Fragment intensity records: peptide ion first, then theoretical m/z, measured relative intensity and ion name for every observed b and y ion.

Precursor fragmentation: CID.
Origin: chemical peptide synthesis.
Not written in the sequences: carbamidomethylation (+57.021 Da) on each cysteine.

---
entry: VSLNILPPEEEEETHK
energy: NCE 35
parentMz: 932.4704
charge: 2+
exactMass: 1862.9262
masses: [514.262, 527.319, 612.773, 640.403, 643.305, 669.315, 737.456, 782.878, 839.420, 859.418, 882.936, 901.390, 1030.432, 1092.594, 1127.485, 1224.538, 1337.622, 1450.706]
heights: [2, 5, 5, 10, 3, 2, 1, 3, 3, 2, 1, 6, 1, 1, 4, 100, 13, 2]
annotation: ["y4", "b5", "y10^2", "b6", "y5", "y11^2", "b7", "y13^2", "y14^2", "b15^2", "y15^2", "y7", "y8", "b10", "y9", "y10", "y11", "y12"]

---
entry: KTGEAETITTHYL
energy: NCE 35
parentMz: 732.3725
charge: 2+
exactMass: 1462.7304
masses: [230.150, 295.165, 359.174, 416.214, 424.729, 432.224, 487.251, 533.272, 585.293, 589.290, 616.294, 617.801, 634.320, 666.825, 668.325, 717.341, 747.404, 830.425, 848.451, 931.473, 977.494, 1032.521, 1048.531, 1169.580, 1177.573, 1234.595, 1335.643]
heights: [1, 6, 2, 3, 1, 10, 3, 6, 61, 1, 9, 4, 16, 100, 13, 7, 4, 17, 10, 9, 7, 26, 9, 15, 2, 10, 16]
annotation: ["b2", "y2", "b7^2", "b4", "y7^2", "y3", "b5", "y4", "b11^2", "y10^2", "b6", "y11^2", "y5", "b12^2", "y12^2", "b7", "y6", "b8", "y7", "b9", "y8", "b10", "y9", "b11", "y10", "y11", "y12"]

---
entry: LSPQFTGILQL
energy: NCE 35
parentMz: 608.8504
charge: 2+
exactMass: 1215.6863
masses: [201.123, 260.160, 373.245, 426.235, 486.329, 543.350, 573.303, 644.398, 674.351, 791.466, 844.456, 957.540, 1085.599]
heights: [3, 3, 11, 3, 2, 100, 16, 12, 20, 4, 14, 6, 3]
annotation: ["b2", "y2", "y3", "b4", "y4", "y5", "b5", "y6", "b6", "y7", "b8", "b9", "b10"]

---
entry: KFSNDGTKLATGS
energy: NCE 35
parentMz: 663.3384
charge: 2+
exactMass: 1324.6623
masses: [264.119, 276.171, 325.151, 335.156, 339.195, 363.203, 439.722, 448.240, 477.246, 482.241, 496.264, 525.757, 531.783, 576.335, 582.306, 592.273, 599.291, 610.817, 649.294, 677.383, 734.404, 750.342, 849.431, 878.437, 963.474, 991.521, 1050.506, 1062.558, 1163.605, 1197.575]
heights: [12, 18, 4, 10, 2, 6, 3, 11, 8, 7, 9, 3, 27, 24, 54, 100, 11, 37, 7, 6, 90, 41, 20, 48, 18, 42, 74, 66, 3, 71]
annotation: ["y3", "b2", "b6^2", "y4", "y7^2", "b3", "b8^2", "y5", "b4", "y10^2", "b9^2", "y11^2", "b10^2", "y6", "b11^2", "b5", "y12^2", "b12^2", "b6", "y7", "y8", "b7", "y9", "b8", "y10", "b9", "y11", "b10", "b11", "y12"]

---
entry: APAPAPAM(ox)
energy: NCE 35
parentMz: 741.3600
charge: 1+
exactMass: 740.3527
masses: [237.090, 240.134, 334.143, 337.187, 405.180, 408.224, 502.233, 505.277, 573.270, 576.314, 670.323]
heights: [4, 6, 63, 8, 16, 36, 18, 4, 100, 27, 4]
annotation: ["y2", "b3", "y3", "b4", "y4", "b5", "y5", "b6", "y6", "b7", "y7"]

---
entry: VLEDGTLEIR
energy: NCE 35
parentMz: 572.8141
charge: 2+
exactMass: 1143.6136
masses: [175.119, 213.160, 288.203, 342.202, 417.246, 457.229, 466.738, 514.251, 523.280, 530.330, 615.298, 631.377, 688.399, 728.383, 803.426, 857.425, 932.468, 970.509, 1045.552]
heights: [2, 23, 12, 8, 15, 14, 9, 4, 12, 12, 4, 7, 20, 6, 39, 7, 100, 5, 3]
annotation: ["y1", "b2", "y2", "b3", "y3", "b4", "y8^2", "b5", "y9^2", "y4", "b6", "y5", "y6", "b7", "y7", "b8", "y8", "b9", "y9"]

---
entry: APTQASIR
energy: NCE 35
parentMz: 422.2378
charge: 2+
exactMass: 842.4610
masses: [169.097, 175.119, 270.145, 287.669, 288.203, 338.193, 375.235, 386.719, 398.203, 446.272, 469.241, 556.273, 574.331, 675.378, 772.431]
heights: [7, 4, 4, 3, 3, 20, 17, 100, 6, 42, 4, 1, 22, 36, 2]
annotation: ["b2", "y1", "b3", "y5^2", "y2", "y6^2", "y3", "y7^2", "b4", "y4", "b5", "b6", "y5", "y6", "y7"]

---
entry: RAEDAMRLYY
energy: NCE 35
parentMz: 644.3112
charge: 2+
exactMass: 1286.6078
masses: [228.146, 345.145, 357.188, 415.701, 458.229, 472.215, 543.252, 553.774, 614.330, 674.293, 745.370, 816.407, 931.434, 1060.477, 1131.514]
heights: [2, 5, 11, 28, 5, 100, 9, 18, 5, 7, 3, 92, 11, 4, 8]
annotation: ["b2", "y2", "b3", "b7^2", "y3", "b4", "b5", "b9^2", "y4", "b6", "y5", "y6", "y7", "y8", "y9"]